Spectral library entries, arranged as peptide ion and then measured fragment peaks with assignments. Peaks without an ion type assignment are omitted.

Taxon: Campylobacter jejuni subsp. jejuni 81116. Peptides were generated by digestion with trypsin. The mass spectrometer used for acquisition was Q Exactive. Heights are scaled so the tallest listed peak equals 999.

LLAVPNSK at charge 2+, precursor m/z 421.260
#1 129.101,308 = y1-H2O
#2 199.178,524 = a2
#3 212.103,160 = internal PN
#4 227.174,187 = b2
#5 234.142,169 = y2
#6 331.161,54 = y3-NH3
#7 348.187,106 = y3
#8 428.214,105 = y4-NH3
#9 445.240,999 = y4
#10 544.309,101 = y5
#11 615.345,218 = y6
#12 728.431,58 = y7
How sure: near certain